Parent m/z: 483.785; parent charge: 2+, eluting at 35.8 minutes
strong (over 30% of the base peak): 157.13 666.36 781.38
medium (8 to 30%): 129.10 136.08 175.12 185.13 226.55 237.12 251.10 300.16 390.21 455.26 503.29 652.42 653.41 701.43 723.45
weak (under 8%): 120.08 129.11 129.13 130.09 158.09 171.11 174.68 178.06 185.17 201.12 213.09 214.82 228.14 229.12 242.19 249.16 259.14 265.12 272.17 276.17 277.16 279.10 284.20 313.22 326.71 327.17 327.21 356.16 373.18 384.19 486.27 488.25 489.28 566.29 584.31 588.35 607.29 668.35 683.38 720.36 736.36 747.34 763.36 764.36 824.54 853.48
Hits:
1. LGLVEPPNK 90%
PTMs: none
Chemical formula: C44H75N11O13
What each peak is: 455.26 y4, 228.14 y4²⁺, 584.31 y5 +E, 683.38 y6 +V, 853.48 y8 +GL, 171.11 b2 +LG, 284.20 b3 +L, 129.10 y1-H2O, 130.09 y1-NH3, 566.29 y5-H2O
Probably co-isolated: AIDYLNTR/2 at m/z 483.26, with 175.12 y1, 185.13 b2, 276.17 y2, 300.16 b3, 390.21 y3, 503.29 y4, 666.36 y5, 781.38 y6

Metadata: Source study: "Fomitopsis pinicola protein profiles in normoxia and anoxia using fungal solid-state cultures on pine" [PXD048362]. The sample comes from Fomitopsis pinicola. Protease used: trypsin. MS used: Orbitrap Exploris 480.